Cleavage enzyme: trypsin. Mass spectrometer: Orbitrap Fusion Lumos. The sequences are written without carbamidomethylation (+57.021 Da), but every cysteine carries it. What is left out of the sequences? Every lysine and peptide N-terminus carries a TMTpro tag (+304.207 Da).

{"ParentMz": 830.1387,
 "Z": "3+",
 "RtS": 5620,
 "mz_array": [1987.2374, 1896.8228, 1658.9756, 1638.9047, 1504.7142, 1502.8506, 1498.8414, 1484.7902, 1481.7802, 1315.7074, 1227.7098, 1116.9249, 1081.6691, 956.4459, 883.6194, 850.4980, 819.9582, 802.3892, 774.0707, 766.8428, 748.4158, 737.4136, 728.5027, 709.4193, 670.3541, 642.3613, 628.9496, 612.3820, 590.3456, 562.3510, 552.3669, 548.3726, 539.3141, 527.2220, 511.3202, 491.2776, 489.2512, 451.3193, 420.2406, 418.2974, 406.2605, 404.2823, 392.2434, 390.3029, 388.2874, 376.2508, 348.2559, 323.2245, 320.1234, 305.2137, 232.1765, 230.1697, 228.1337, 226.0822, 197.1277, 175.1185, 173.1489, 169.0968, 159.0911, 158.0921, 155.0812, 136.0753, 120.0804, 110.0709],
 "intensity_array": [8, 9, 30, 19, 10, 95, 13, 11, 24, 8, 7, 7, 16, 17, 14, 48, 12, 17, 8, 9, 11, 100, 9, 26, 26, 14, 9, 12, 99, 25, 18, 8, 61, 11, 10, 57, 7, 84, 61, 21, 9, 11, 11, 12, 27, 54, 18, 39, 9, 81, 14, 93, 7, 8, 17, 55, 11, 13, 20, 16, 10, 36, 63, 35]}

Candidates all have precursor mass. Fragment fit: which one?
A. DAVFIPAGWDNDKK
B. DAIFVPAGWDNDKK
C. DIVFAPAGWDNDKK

A; DAVFIPAGWDNDKK. Matched b and y ions by option: 10 for A, 8 for B and 7 for C.

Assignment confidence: 0.99
Peak assignments: 120.0804 (imm. F); 159.0911 (imm. W); 305.2137 (whole tag); 392.2434 (a1); 420.2406 (b1); 451.3193 (y1); 491.2776 (b2); 527.2220 (internal-PAGWD); 562.3510 (a3); 590.3456 (b3); 709.4193 (a4); 737.4136 (b4); 819.9582 (y9++); 850.4980 (b5); 883.6194 (y2); 1227.7098 (y5); 1638.9047 (y9)